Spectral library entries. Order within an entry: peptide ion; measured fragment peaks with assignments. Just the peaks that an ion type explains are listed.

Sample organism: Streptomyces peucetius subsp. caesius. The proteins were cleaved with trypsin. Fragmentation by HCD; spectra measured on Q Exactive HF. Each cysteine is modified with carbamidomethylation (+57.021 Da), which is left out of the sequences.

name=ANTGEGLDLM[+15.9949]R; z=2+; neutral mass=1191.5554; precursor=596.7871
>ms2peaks
(84.045,29) (Imm-E-H2O)
(86.097,100) (Imm-L/I)
(102.056,33) (Imm-E)
(112.087,15) (Imm-R-NH3)
(157.110,16) (y1-H2O+)
(158.093,23) (a2+)
(169.061,40) (b2-NH3+)
(175.120,91) (y1+)
(186.088,63) (b2+)
(270.110,25) (b3-NH3+)
(327.133,17) (b4-NH3+)
(371.241,32) (y3-CH4SO+)
(435.240,24) (y3+)
(550.265,40) (y4+)
(656.379,84) (y6-CH4SO+)
(720.377,67) (y6+)
(785.421,29) (y7-CH4SO+)
(842.436,55) (y8-CH4SO+)
(849.419,16) (y7+)
(906.440,45) (y8+)
(943.489,29) (y9-CH4SO+)
Assignment confidence: very strong

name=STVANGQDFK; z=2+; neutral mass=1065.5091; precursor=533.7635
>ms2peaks
(74.061,6) (Imm-T)
(84.045,8) (Imm-Q-NH3)
(84.081,42) (Imm-K-NH3)
(101.072,11) (Imm-Q)
(101.108,5) (Imm-K)
(120.081,30) (Imm-F)
(129.103,81) (y1-H2O+)
(130.087,20) (y1-NH3+)
(143.118,23) (int VA-CO)
(147.113,30) (y1+)
(158.093,15) (int AN-CO)
(161.092,60) (a2+)
(171.077,51) (b2-H2O+)
(171.113,19) (int VA)
(173.129,36) (int TV-CO)
(183.114,9) (int TV-H2O)
(186.088,17) (int AN)
(189.087,69) (b2+)
(201.125,13) (int TV)
(244.095,5) (int QD)
(270.145,72) (b3-H2O+)
(276.170,6) (y2-H2O+)
(288.157,15) (b3+)
(294.181,47) (y2+)
(300.130,5) (int NGQ)
(301.117,9) (int GQD)
(409.208,27) (y3+)
(415.161,9) (int NGQD)
(519.260,8) (y4-H2O+)
(520.244,5) (y4-NH3+)
(537.263,5) (y4+)
(594.289,34) (y5+)
(691.312,13) (y6-NH3+)
(708.330,50) (y6+)
(761.364,5) (y7-H2O+)
(762.342,17) (y7-NH3+)
(779.369,100) (y7+)
(878.437,33) (y8+)
Assignment confidence: very strong

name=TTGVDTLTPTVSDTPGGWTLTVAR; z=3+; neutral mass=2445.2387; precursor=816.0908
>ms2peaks
(171.113,14) (int VA)
(173.128,6) (int TV-CO)
(175.120,27) (y1+)
(181.097,16) (int TP-H2O)
(185.092,13) (b2-H2O+)
(187.144,7) (int TL-CO)
(197.128,8) (int TL-H2O)
(199.109,17) (int TP)
(201.124,9) (int TV)
(203.102,12) (b2+)
(212.103,15) (int PGG)
(215.140,10) (int TL)
(217.082,8) (int DT)
(242.114,15) (b3-H2O+)
(246.156,19) (y2+)
(260.124,10) (b3+)
(272.124,6) (int GVD)
(280.165,11) (int PTV-H2O)
(298.177,8) (int PTV)
(331.198,9) (a4+)
(345.224,7) (y3+)
(359.191,6) (b4+)
(373.170,5) (int TGVD)
(398.184,6) (int PGGW)
(431.216,6) (int DTLT)
(446.273,22) (y4+)
(456.207,8) (b5-H2O+)
(500.232,16) (int PTVSD)
(529.295,35) (y10++)
(559.360,20) (y5+)
(579.819,6) (y11++)
(601.283,13) (int PTVSDT)
(660.406,42) (y6+)
(670.344,12) (b7-H2O+)
(688.352,10) (b7+)
(771.388,15) (b8-H2O+)
(789.401,15) (b8+)
(846.490,13) (y7+)
(903.507,25) (y8+)
(960.528,44) (y9+)
(1057.581,100) (y10+)
(1158.627,16) (y11+)
(1342.673,7) (y13-H2O+)
(1360.684,16) (y13+)
Assignment confidence: very strong

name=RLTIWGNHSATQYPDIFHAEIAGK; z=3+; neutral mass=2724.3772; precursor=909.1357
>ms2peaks
(204.134,22) (y2+)
(213.086,10) (int PD)
(230.113,9) (int TQ)
(275.172,21) (y3+)
(285.136,7) (int FH)
(326.172,7) (int PDI)
(338.144,7) (int HAE)
(388.255,18) (y4+)
(481.256,8) (b8-NH3++)
(484.323,12) (b4+)
(485.213,6) (int FHAE)
(489.767,35) (b8++)
(493.277,5) (y9++)
(517.296,12) (y5+)
(524.279,34) (b9-H2O++)
(533.285,48) (b9++)
(559.797,38) (b10-H2O++)
(568.805,29) (b10++)
(588.333,23) (y6+)
(599.309,9) (y11++)
(610.319,59) (b11-H2O++)
(619.328,23) (b11++)
(619.827,24) (b11++ isotope)
(642.407,6) (a5+)
(670.398,13) (b5+)
(674.349,44) (b12-H2O++)
(680.845,8) (y12++)
(681.333,13) (int PDIFHA)
(683.357,56) (b12++)
(725.392,26) (y7+)
(727.422,8) (b6+)
(755.886,7) (b13-H2O++)
(756.377,9) (b13-NH3++)
(764.884,22) (b13++)
(765.387,24) (b13++ isotope)
(813.465,7) (a7+)
(841.470,50) (b7+)
(862.419,8) (b15-NH3++)
(870.923,13) (b15++)
(872.458,19) (y8+)
(978.533,20) (b8+)
(985.550,17) (y9+)
(1000.987,8) (b17++)
(1065.547,10) (b9+)
(1100.561,10) (y10+)
(1169.562,8) (b20++)
(1179.613,7) (y11-H2O+)
(1197.625,100) (y11+)
(1360.683,23) (y12+)
(1365.691,12) (b12+)
(1471.722,10) (y13-NH3+)
(1528.753,12) (b13+)
(1529.752,12) (b13+ isotope)
(1589.786,14) (y14+)
(1660.819,7) (y15+)
Assignment confidence: very strong